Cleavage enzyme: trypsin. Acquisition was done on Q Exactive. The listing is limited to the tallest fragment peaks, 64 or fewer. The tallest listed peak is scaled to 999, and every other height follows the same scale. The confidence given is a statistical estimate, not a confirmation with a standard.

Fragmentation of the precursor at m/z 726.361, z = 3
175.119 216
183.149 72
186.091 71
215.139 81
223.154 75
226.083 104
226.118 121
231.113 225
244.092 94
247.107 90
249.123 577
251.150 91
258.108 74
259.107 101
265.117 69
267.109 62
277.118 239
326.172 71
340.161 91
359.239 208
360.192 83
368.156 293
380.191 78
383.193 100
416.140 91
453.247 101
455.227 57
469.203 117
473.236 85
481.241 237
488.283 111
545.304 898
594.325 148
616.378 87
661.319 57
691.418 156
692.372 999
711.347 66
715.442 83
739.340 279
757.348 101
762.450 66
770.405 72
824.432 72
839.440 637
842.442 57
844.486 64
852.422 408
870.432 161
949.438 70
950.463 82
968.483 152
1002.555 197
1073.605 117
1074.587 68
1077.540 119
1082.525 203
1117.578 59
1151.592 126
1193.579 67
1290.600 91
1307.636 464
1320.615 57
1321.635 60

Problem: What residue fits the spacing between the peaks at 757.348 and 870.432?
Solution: Measured gap 113.084 versus residue mass 113.084: a match to leucine or isoleucine (L/I).

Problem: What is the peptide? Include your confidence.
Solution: EFITEHLPQNEFFGEALR (confidence 99%)

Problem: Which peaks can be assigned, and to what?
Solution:
175.119: y1
359.239: y3
488.283: y4
545.304: y5
692.372: y6
839.440: y7
968.483: y8
1082.525: y9
1307.636: y11
277.118: b2
757.348: b6
870.432: b7
950.463: y8-H2O
1290.600: y11-NH3
259.107: b2-H2O
473.236: b4-H2O
739.340: b6-H2O
852.422: b7-H2O
1077.540: b9-H2O
1320.615: b11-H2O
249.123: a2
842.442: a7
215.139: int(IT)
223.154: int(HL-CO)
226.083: int(NE-H2O)
226.118: int(PQ)
244.092: int(NE)
251.150: int(HL)
258.108: int(GEA)
267.109: int(EH)
340.161: int(PQN)
368.156: int(TEH)
380.191: int(EHL)
453.247: int(LPQN)
469.203: int(PQNE)
481.241: int(ITEH)